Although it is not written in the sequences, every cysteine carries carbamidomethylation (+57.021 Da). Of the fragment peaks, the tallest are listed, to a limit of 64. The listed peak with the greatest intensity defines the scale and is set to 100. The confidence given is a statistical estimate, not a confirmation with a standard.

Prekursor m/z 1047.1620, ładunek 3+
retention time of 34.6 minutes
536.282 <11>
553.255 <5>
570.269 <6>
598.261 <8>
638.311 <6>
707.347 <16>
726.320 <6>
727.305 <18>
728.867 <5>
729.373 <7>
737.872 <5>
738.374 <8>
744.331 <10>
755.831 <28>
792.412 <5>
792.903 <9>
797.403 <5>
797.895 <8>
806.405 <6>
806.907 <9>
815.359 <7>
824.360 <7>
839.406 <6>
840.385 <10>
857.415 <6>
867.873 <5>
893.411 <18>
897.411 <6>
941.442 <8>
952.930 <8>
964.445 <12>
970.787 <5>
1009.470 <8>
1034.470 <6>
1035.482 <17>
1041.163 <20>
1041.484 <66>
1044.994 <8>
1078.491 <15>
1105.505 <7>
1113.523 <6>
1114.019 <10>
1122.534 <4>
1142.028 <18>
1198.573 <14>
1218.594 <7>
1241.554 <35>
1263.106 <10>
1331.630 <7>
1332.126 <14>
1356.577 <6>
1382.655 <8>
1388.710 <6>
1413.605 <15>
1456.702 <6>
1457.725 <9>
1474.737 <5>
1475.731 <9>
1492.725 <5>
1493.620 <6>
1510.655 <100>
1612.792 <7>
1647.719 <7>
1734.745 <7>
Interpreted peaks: 1041.48 is p-17^3, 1041.16 is p-18^3, 1263.11 is y24^2, 1457.73 is y14-18, 1475.73 is y14, 952.93 is b18-17^2, 1009.47 is b19-17^2, 738.37 is y14^2, 1734.75 is b16-17, 1218.59 is y11, 1105.51 is y10, 729.37 is y14-18^2, 1647.72 is b15-17, 824.36 is b15-17^2, 1388.71 is y13, 638.31 is y12^2, 867.87 is b16-17^2, 553.26 is y10^2
Candidates: {"[Acetyl]-ADCLLYANGRTGNTDSLGLENVGLESDSR": "very weak, 25%"}

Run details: Protein digestion was performed with trypsin. Data were collected with HCD fragmentation on Q Exactive HF.